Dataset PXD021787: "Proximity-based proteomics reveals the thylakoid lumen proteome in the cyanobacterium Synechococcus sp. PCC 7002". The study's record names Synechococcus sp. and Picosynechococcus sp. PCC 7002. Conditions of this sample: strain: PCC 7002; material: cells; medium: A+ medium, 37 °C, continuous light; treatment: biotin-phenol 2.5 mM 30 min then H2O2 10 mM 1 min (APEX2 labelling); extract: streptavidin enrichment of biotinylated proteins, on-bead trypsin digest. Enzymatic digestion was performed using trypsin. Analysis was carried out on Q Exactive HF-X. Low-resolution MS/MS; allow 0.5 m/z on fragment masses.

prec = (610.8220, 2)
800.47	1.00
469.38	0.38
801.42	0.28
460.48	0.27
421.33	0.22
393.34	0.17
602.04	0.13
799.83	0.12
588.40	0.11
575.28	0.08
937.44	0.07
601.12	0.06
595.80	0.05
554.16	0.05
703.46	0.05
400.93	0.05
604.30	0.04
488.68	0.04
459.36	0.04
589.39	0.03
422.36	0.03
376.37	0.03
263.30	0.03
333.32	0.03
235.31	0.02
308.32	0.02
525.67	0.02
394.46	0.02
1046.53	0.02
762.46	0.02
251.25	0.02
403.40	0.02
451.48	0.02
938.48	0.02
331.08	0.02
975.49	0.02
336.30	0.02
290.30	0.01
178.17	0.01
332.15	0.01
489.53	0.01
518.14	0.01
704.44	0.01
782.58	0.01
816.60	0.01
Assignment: LGIHPDEAAAAR (0.99)
PTMs: none
Theoretical neutral mass: 1219.6309 Da
Mass error: -1.2 ppm
Explained intensity: 78%
From protein: Polyribonucleotide nucleotidyltransferase (pnp, B1XJU0)
Residues: 699-710
Residues whose order the peaks leave open: L1-I3
Peaks accounted for:
800.47	1.00 (y8)
469.38	0.38 (y9++)
801.42	0.28 (y8 isotope)
460.48	0.27 (y9-H2O++)
421.33	0.22 (b4)
393.34	0.17 (a4)
602.04	0.13 (precursor-H2O++)
799.83	0.12 (n/a)
588.40	0.11 (y6)
575.28	0.08 (n/a)
937.44	0.07 (y9)
601.12	0.06 (n/a)
595.80	0.05 (n/a)
554.16	0.05 (n/a)
703.46	0.05 (y7)
400.93	0.05 (y8++)
604.30	0.04 (n/a)
488.68	0.04 (n/a)
459.36	0.04 (y5)
589.39	0.03 (y6 isotope)
422.36	0.03 (b4 isotope)
376.37	0.03 (n/a)
263.30	0.03 (n/a)
333.32	0.03 (n/a)
235.31	0.02 (n/a)
308.32	0.02 (n/a)
525.67	0.02 (n/a)
394.46	0.02 (n/a)
1046.53	0.02 (b11)
762.46	0.02 (b7)
251.25	0.02 (n/a)
403.40	0.02 (n/a)
451.48	0.02 (n/a)
938.48	0.02 (y9 isotope)
331.08	0.02 (n/a)
975.49	0.02 (n/a)
336.30	0.02 (n/a)
290.30	0.01 (n/a)
178.17	0.01 (n/a)
332.15	0.01 (n/a)
489.53	0.01 (n/a)
518.14	0.01 (n/a)
704.44	0.01 (y7 isotope)
782.58	0.01 (n/a)
816.60	0.01 (n/a)